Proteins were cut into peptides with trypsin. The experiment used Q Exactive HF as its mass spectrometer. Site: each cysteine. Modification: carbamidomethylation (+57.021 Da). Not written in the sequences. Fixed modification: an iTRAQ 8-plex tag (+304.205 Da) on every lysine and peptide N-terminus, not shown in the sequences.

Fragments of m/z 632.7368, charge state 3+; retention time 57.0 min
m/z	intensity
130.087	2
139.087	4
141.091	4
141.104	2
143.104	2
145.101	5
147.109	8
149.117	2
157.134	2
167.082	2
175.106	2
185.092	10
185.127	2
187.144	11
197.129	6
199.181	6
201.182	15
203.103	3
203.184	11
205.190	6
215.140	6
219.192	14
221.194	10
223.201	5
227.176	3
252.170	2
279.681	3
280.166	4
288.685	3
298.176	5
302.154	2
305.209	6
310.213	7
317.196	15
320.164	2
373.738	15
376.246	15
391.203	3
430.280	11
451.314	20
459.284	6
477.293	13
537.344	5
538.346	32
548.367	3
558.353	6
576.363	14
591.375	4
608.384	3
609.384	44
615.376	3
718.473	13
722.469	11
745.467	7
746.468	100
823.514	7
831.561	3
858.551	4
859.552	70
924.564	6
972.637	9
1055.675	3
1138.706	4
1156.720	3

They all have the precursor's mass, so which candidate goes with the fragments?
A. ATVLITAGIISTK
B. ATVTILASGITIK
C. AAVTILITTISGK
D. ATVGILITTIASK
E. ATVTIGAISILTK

The answer is D, ATVGILITTIASK.

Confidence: 0.99
Assignments: 451.314 -> y1 +K, 538.346 -> y2 +S, 609.384 -> y3 +A, 722.469 -> y4 +I, 823.514 -> y5 +T, 924.564 -> y6 +T, 376.246 -> b1 +A, 477.293 -> b2 +T, 576.363 -> b3 +V, 746.468 -> b5 +GI, 859.552 -> b6 +L, 972.637 -> b7 +I, 591.375 -> y3-H2O, 459.284 -> b2-H2O, 558.353 -> b3-H2O, 615.376 -> b4-H2O, 1055.675 -> b8-H2O, 1156.720 -> b9-H2O, 548.367 -> a3, 718.473 -> a5, 831.561 -> a6, 157.134 -> int. IA-CO, 175.106 -> int. TT-CO, 185.092 -> int. TT-H2O, 185.127 -> int. IA, 199.181 -> int. IL-CO, 203.103 -> int. TT, 227.176 -> int. IL, 305.209 -> whole tag